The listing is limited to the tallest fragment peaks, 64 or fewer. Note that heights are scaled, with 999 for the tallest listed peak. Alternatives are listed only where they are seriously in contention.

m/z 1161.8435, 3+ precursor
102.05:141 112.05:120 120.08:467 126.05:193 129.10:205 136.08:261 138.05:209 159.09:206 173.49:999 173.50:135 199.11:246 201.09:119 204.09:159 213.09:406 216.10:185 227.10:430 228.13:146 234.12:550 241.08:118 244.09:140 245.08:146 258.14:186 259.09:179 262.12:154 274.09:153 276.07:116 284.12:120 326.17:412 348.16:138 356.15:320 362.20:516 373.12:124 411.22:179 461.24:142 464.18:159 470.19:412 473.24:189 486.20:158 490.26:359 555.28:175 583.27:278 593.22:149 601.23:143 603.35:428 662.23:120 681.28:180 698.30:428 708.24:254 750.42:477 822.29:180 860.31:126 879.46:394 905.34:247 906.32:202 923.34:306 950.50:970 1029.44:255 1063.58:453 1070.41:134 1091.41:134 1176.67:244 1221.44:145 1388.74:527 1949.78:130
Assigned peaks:
  362.20 y3 +SQK
  490.26 y4 +Q
  603.35 y5 +L
  750.42 y6 +F
  879.46 y7 +E
  950.50 y8 +A
  1063.58 y9 +I
  1176.67 y10 +L
  1388.74 y12 +PD
  262.12 b2 +[+57.0215]-GF
  464.18 b4 +SD
  593.22 b5 +E
  708.24 b6 +D
  822.29 b7 +N
  923.34 b8 +T
  129.10 y1-18
  258.14 y2-17
  473.24 y4-17
  905.34 b8-18
  1091.41 b9-18
  1221.44 b10-17
  234.12 a2
  199.11 EP-28 internal
  201.09 AE internal
  213.09 PD internal
  216.10 NT internal
  227.10 EP internal
  228.13 NL internal
  241.08 EE-18 internal
  244.09 EN internal
  245.08 DE internal
  259.09 EE internal
  276.07 DC[+57.0215] internal
  326.17 PDL internal
  348.16 AEF internal
  356.15 EPE internal
  373.12 DC[+57.0215]P internal
  461.24 IAEF internal
  470.19 PEEN internal
  486.20 LDC[+57.0215]P internal
  583.27 PEENL internal
  698.30 PEENLD internal
  102.05 imm E
  120.08 imm F
  159.09 imm W
Best match: [+57.0215]-GFSDEDNTWEPEENLDC[+57.0215]PDLIAEFLQSQK
Posterior probability: 0.65

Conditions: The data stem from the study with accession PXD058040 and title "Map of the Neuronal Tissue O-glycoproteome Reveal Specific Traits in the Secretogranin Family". The sample was prepared from Homo sapiens. Recorded for this sample: strain: SH-SY5Y; material: conditioned culture medium (secretome); genotype: wild type; medium: serum-free RPMI. Protease for the digest: trypsin. How were the spectra acquired? On Orbitrap Fusion, using HCD.